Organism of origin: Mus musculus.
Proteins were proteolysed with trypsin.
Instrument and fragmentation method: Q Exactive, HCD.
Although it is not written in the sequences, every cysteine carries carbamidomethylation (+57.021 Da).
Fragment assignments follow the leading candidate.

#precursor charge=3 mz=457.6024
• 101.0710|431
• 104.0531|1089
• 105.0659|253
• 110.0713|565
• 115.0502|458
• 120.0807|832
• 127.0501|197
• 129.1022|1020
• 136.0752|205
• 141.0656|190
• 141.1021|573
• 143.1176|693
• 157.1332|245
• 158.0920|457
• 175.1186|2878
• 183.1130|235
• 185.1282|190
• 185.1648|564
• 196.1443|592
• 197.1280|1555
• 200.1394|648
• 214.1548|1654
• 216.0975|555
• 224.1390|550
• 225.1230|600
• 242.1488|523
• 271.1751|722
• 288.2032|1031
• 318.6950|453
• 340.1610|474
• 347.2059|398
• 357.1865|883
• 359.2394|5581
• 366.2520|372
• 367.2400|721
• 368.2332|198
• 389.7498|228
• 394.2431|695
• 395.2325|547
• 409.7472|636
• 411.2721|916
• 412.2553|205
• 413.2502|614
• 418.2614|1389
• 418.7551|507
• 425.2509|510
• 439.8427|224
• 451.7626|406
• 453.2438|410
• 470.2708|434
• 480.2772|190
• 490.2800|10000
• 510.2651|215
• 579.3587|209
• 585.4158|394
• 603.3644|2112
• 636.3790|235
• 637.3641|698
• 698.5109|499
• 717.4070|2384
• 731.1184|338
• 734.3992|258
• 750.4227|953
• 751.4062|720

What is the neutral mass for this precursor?
Applying (m/z − 1.00728) × 3 yields 1369.785 Da.

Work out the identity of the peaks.
* 175.1186 = y1+ +R
* 288.2032 = y2+ +L
* 359.2394 = y3+ +A
* 490.2800 = y4+ +M
* 603.3644 = y5+ +I
* 717.4070 = y6+ +N
* 480.2772 = y7++ +K[GG]
* 242.1488 = b2+ +QL
* 412.2553 = b4+ +GL
* 158.0920 = y1-NH3+
* 224.1390 = b2-H2O+
* 225.1230 = b2-NH3+
* 394.2431 = b4-H2O+
* 395.2325 = b4-NH3+
* 636.3790 = b5-H2O+
* 637.3641 = b5-NH3+
* 318.6950 = b5-H2O++
* 750.4227 = b6-H2O+
* 751.4062 = b6-NH3+
* 101.0710 = a1+
* 214.1548 = a2+
* 271.1751 = a3+
* 157.1332 = internal AL-CO
* 185.1282 = internal AL
* 357.1865 = internal K[GG]N
* 413.2502 = internal GLK[GG]
* 470.2708 = internal LK[GG]N
* 104.0531 = M immonium

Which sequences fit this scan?
QLGLK[GG]NIMALR, 0.99

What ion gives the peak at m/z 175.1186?
The signal at m/z 175.1186 is annotated y1+: the last residue (R), charge 1+.